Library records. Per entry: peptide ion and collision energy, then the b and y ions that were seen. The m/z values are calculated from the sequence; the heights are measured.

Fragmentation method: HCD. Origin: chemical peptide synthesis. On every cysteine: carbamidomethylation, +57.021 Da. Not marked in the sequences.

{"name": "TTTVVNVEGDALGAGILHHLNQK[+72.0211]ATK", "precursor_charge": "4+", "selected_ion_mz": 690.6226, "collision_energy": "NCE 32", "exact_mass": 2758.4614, "mzs": [147.113,203.103,248.160,292.171,304.150,319.198,381.211,403.219,437.753,501.619,502.287,506.283,558.321,574.812,582.000,616.330,631.354,687.896,715.387,715.398,716.407,751.926,761.415,780.436,814.431,836.978,844.441,872.497,874.499,930.010,943.492,958.521,1011.558,1016.490,1023.042,1072.577,1087.527,1129.598,1148.617,1179.132,1261.701,1559.865,1916.035], "intensities": [149,335,91,18,148,79,16,226,25,45,141,34,102,221,20,107,96,32,103,103,205,178,69,999,5,365,14,159,138,50,51,445,117,72,306,70,128,85,89,41,34,7,10], "ion": ["y1","b2","y2","y7(3+)","b3","y3","y6(2+)","b4","y7(2+)","y13(3+)","b5","y8(2+)","y15(3+)","y9(2+)","y16(3+)","b6","y10(2+)","y11(2+)","y20(3+)","b7","y12(2+)","y13(2+)","y6","y14(2+)","b23(3+)","y15(2+)","b8","y16(2+)","y7","y17(2+)","b19(2+)","y18(2+)","y8","b10","y19(2+)","y20(2+)","b11","y21(2+)","y9","y22(2+)","y10","y14","y18"]}

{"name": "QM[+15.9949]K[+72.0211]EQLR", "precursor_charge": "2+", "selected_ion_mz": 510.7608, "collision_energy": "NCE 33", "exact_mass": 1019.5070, "mzs": [175.119,276.101,288.203,303.134,367.163,476.217,605.260], "intensities": [310,166,127,84,36,526,999], "ion": ["y1","b2","y2","b4(2+)","b5(2+)","b3","b4"]}

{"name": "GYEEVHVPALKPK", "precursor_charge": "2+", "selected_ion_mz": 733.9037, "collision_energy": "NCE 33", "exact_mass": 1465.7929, "mzs": [147.113,221.092,244.166,350.135,358.156,372.261,445.285,479.177,485.345,578.246,653.434,715.305,752.503,814.373,889.562,982.463,988.630,1095.547,1117.673,1223.642,1246.715], "intensities": [220,184,999,129,21,111,81,184,21,72,612,500,173,638,262,53,82,114,49,104,34], "ion": ["y1","b2","y2","b3","b6(2+)","y3","y8(2+)","b4","y4","b5","y6","b6","y7","b7","y8","b9","y9","b10","y10","b11","y11"]}

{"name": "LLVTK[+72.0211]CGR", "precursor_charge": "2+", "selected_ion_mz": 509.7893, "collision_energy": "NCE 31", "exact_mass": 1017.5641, "mzs": [175.119,227.175,232.140,296.647,314.207,326.244,422.733,427.292,453.247,592.287,693.335,905.487], "intensities": [96,999,44,1,26,68,5,25,6,9,3,1], "ion": ["y1","b2","y2","y4(2+)","b5(2+)","b3","b7(2+)","b4","y7(2+)","y4","y5","y7"]}

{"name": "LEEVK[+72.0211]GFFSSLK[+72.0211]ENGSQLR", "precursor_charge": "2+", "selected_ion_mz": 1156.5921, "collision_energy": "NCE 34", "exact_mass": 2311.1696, "mzs": [175.119,243.134,288.203,372.177,416.262,471.245,560.315,674.358,803.401,1003.517,1116.601,1203.633,1290.665,1437.733,1584.802,1641.823,1841.939], "intensities": [561,787,115,672,107,93,197,259,366,278,184,441,682,538,276,999,241], "ion": ["y1","b2","y2","b3","y3","b4","y5","y6","y7","y8","y9","y10","y11","y12","y13","y14","y15"]}

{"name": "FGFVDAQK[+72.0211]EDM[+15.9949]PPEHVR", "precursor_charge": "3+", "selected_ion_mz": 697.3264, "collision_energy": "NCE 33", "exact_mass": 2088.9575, "mzs": [175.119,205.097,206.127,274.187,319.174,352.166,367.701,411.246,441.219,451.234,498.732,540.289,566.261,637.298,637.342,663.311,727.341,734.394,762.859,765.357,820.373,869.907,881.430,971.952,996.457,1125.499,1325.615], "intensities": [191,269,15,60,60,290,206,167,44,26,15,44,39,25,263,69,24,999,36,29,92,31,188,17,174,192,93], "ion": ["y1","b2","y3(2+)","y2","y5(2+)","b3","y6(2+)","y3","y7(2+)","b4","y8(2+)","y4","b5","b6","y5","y10(2+)","y11(2+)","y6","y12(2+)","b7","y13(2+)","y14(2+)","y7","y16(2+)","y8","y9","y10"]}

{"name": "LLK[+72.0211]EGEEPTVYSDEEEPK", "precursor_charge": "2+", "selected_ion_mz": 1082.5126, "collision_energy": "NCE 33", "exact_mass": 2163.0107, "mzs": [147.113,227.175,244.166,427.292,502.251,631.293,746.320,833.352,871.441,996.416,1095.484,1293.584,1422.627,1608.691], "intensities": [107,106,640,637,134,149,205,257,107,594,127,999,154,252], "ion": ["y1","b2","y2","b3","y4","y5","y6","y7","b7","y8","y9","y11","y12","y14"]}